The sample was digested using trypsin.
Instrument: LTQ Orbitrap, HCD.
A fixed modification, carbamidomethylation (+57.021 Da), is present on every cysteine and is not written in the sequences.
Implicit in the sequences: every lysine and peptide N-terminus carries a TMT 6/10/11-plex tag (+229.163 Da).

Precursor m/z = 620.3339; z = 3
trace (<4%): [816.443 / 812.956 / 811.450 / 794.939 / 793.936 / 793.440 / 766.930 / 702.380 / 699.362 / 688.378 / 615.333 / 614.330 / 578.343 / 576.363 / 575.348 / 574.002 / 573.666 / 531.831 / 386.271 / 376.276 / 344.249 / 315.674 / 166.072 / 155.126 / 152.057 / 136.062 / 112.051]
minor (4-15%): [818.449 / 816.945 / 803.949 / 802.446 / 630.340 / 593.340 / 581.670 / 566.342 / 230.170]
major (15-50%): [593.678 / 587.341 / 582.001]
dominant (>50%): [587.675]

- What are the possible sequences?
  REDS(ph)KEAEK (0.99)

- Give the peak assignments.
  587.675 = p-H3PO4+++, 566.342 = y6-H3PO4++, 630.340 = b3, 230.170 = intact tag, 593.340 = b6-H3PO4++, 531.831 = y5++, 615.333 = y6++, 376.276 = y1, 688.378 = y4-NH3, 386.271 = b1, 699.362 = b4-H3PO4, 614.330 = p-H2O+++, 315.674 = b3++

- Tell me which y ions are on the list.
  y1, y5 and y6.

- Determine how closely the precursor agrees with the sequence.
  Theoretical m/z = 620.3341, thus error = -0.4 ppm.

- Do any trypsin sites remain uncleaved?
  The number of missed sites is 2: after R1 and K5.